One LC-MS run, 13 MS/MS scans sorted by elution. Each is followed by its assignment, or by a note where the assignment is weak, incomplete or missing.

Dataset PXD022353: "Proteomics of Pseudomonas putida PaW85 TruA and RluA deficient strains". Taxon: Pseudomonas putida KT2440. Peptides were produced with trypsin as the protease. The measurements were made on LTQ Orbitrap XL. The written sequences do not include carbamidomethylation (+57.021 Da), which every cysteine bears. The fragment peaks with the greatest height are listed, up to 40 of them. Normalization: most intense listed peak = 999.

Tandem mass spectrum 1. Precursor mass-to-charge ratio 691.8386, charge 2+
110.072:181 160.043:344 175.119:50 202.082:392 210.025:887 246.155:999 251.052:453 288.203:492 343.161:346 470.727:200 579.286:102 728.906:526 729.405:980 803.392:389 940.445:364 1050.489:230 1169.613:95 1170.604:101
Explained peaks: 175.119 is y1 +R, 246.155 is y2 +A, 803.392 is y7, 940.445 is y8 +H, 470.727 is y8 2+, 343.161 is b3 +LND, 579.286 is b5 +VH, 110.072 is imm(H)
Leading candidate: LNDVHLEAEDAR at M+1
Confidence: very likely, 90%

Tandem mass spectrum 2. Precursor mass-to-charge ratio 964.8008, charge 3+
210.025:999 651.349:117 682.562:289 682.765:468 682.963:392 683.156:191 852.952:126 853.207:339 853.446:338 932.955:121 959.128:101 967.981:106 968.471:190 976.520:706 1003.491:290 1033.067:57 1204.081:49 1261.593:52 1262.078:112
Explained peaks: 967.981 is y17 2+, 1003.491 is y18 2+ +A, 1204.081 is y21 2+ +CQL, 1261.593 is y22 2+ +D
Leading candidate: LGAQDCQLAAGSKVHDCYGKDVITER at M+1
Confidence: toss-up, 60%

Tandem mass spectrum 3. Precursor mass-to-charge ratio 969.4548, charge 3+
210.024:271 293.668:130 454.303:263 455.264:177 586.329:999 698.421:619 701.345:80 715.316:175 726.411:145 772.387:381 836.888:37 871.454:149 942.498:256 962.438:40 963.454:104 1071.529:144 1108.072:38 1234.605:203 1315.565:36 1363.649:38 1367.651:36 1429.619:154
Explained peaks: 586.329 is y5, 293.668 is y5 2+, 701.345 is y6 +D, 772.387 is y7 +A, 871.454 is y8 +V, 942.498 is y9 +A, 1071.529 is y10 +E, 1234.605 is y11 +Y, 1363.649 is y12 +E, 1315.565 is b12, 1429.619 is b13 +N, 715.316 is b13 2+, 963.454 is precursor-NH3 3+
Leading candidate: TALNNADHSYDLNIEYEAVADPKEGR at M+1
Confidence: likely, 75%
Other possibilities: TALNNADHSYDLN(deam)IEYEAVADPKEGR (long shot, 5%)
Either deamidation, or the instrument picked a heavier isotope.

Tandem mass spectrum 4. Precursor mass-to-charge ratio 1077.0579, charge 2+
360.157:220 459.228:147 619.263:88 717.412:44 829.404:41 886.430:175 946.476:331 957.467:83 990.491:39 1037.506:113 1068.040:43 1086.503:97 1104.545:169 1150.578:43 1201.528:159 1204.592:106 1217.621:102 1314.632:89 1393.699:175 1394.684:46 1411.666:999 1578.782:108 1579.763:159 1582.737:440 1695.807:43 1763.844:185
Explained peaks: 1037.506 is y9, 1150.578 is y10 +L, 1393.699 is y12 +GW, 1578.782 is y14 +GQ, 1763.844 is y16 +GQ, 946.476 is y17 2+ +K, 1579.763 is b14, 1068.040 is precursor-NH3 2+
Leading candidate: FLKGQGQGWLTAEYGMLPR at M+1
Confidence: very likely, 90%

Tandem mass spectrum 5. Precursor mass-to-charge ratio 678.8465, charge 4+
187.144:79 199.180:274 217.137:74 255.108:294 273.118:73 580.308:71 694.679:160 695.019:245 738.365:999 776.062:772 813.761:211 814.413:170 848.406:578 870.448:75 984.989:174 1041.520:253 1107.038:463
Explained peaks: 848.406 is y7, 580.308 is y14 3+, 984.989 is y16 2+ +DD, 1041.520 is y17 2+ +I, 694.679 is y17 3+, 1107.038 is y18 2+ +M, 738.365 is y18 3+, 776.062 is y19 3+ +I, 813.761 is y20 3+ +L, 273.118 is b3 +NGT, 255.108 is b3-H2O, 695.019 is y17 3+ M+1
Leading candidate: NGTLIMIDDERILEHLSEEEKAR at M+1
Confidence: toss-up, 55%
Other possibilities: NGTLIMIDDERILEHLTDEEKAR at M+1 (long shot, 35%)
Different peptides fit this precursor.

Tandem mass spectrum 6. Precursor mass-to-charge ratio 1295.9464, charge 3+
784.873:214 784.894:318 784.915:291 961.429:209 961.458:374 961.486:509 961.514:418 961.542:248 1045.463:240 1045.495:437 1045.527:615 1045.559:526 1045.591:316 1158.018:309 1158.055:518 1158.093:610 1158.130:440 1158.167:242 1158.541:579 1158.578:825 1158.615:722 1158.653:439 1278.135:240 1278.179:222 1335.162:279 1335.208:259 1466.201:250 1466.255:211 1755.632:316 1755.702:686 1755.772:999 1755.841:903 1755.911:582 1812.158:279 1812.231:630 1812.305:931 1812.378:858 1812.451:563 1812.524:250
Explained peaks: nothing assigned
Leading candidate: not identified

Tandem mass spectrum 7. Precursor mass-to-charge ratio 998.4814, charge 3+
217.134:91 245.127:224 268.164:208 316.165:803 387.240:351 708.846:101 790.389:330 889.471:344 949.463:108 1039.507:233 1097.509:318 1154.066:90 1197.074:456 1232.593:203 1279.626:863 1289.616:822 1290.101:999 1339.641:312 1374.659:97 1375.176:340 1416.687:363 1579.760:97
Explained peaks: 889.471 is y9, 1279.626 is y13, 1416.687 is y14 +H, 708.846 is y14 2+, 1579.760 is y15 +Y, 790.389 is y15 2+, 1039.507 is y20 2+, 1197.074 is y23 2+ +SID, 1232.593 is y24 2+ +A, 1290.101 is y25 2+ +N(deam), 1339.641 is y26 2+ +V, 1375.176 is y27 2+ +A, 949.463 is y28 3+ +P, 245.127 is b2 +FP, 316.165 is b3 +A, 217.134 is a2, 268.164 is internal-PAV
Leading candidate: FPAVN(deam)ASIDGNDIVYHGFADVGVAVSSDR
Confidence: likely, 75%
Other possibilities: FPAVNASIDGNDIVYHGFADVGVAVSSDR at M+1 (long shot, 10%)
Either deamidation, or the instrument picked a heavier isotope.

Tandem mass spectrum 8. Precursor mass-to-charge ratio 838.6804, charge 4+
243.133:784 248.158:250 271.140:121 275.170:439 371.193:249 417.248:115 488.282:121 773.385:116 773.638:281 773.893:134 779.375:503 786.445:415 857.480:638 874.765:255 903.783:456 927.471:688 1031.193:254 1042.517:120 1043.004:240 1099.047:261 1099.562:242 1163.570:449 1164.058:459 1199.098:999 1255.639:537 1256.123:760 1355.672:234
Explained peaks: 248.158 is y2 +TK, 1042.517 is y18 2+, 1099.047 is y19 2+ +L, 1163.570 is y20 2+ +E, 1199.098 is y21 2+ +A, 1255.639 is y22 2+ +L, 903.783 is y24 3+ +AQ, 927.471 is y25 3+ +A, 243.133 is b2 +LE, 371.193 is b3 +Q, 271.140 is internal-AAQ
Leading candidate: LEQSLAAQLAELEAMKGSSELQKEIEFETK at M+1
Confidence: very likely, 85%

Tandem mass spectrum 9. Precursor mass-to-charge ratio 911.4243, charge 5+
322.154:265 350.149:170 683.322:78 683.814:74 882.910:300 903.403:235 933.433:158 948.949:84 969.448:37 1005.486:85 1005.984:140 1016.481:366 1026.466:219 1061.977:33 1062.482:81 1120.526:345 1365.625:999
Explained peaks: 322.154 is y2 +M(ox)R, 948.949 is b18 2+, 1005.486 is b19 2+ +I, 1120.526 is b21 2+ +TE, 1005.984 is b19 2+ M+1
Leading candidate: DANSTEFDRNSGHPVVGLITEWADATGAVETRTEASDLGGTM(ox)R at M+3
Confidence: long shot, 20%
Other possibilities: MGPAVQDLWM(ox)MLAGNREERLGQLAELIDGYN(deam)EFHDFDPR at M+2 (long shot, 10%)

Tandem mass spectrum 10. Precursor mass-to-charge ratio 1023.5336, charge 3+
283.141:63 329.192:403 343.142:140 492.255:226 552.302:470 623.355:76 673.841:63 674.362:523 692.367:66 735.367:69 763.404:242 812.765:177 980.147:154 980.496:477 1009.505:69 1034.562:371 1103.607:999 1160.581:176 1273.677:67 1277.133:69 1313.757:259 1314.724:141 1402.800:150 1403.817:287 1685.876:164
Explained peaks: 329.192 is y3 +PGR, 492.255 is y4 +Y, 692.367 is y6 +SL, 763.404 is y7 +A, 1034.562 is y10 +GTL, 673.841 is b14 2+, 674.362 is y6-H2O, 283.141 is b4-H2O, 1009.505 is b20-NH3 2+
Leading candidate: VGSGGVM(ox)LPNHAPLVIAEQ(deam)FGTLASLYPGR
Confidence: long shot, 20%
Other possibilities: VGSGGVM(ox)LPN(deam)HAPLVIAEQFGTLASLYPGR (long shot, 20%); VGSGGVM(ox)LPNHAPLVIAEQFGTLASLYPGR at M+1 (long shot, 20%)
Either deamidation, or the instrument picked a heavier isotope.

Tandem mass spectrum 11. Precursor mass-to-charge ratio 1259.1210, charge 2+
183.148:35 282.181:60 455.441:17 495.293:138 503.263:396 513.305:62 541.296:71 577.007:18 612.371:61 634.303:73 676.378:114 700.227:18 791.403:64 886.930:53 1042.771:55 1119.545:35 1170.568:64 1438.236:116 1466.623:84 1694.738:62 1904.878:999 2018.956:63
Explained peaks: 503.263 is y4, 634.303 is y5 +M, 1466.623 is y13, 1694.738 is y15 +EV, 1904.878 is y17 +PI, 612.371 is b6, 282.181 is b3-H2O
Leading candidate: VTVAQLPIEVELSDADAMMPQMK at M+1
Confidence: toss-up, 60%

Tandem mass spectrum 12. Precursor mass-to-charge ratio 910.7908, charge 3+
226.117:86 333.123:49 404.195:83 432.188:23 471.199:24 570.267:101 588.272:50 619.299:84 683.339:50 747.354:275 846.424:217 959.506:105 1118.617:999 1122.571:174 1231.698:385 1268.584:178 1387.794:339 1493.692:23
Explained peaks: 619.299 is y5, 747.354 is y6 +Q, 846.424 is y7 +V, 959.506 is y8 +L, 1122.571 is y9 +Y, 1268.584 is b10, 1493.692 is b13 +PGA, 226.117 is internal-PGA
Leading candidate: YPFQIQQTFDPGAIYLVQNAMQR at M+2
Confidence: very likely, 90%

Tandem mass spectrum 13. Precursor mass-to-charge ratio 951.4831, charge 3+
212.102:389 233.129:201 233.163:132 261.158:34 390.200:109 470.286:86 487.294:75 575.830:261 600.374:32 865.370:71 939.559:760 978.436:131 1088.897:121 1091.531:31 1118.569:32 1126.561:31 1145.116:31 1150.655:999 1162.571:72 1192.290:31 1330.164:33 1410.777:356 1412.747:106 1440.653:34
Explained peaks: 487.294 is y5, 600.374 is y6 +L, 939.559 is y9 +PEL, 470.286 is y9 2+, 1150.655 is y11 +PN, 575.830 is y11 2+, 1410.777 is y13 +PY, 865.370 is b8, 978.436 is b9 +L, 1091.531 is b10 +L, 1162.571 is b11 +A, 1440.653 is b13 +YD, 212.102 is internal-PN
Leading candidate: IMAGFGCQLLAYDPYPNPELLALGAR at M+2
Confidence: very likely, 90%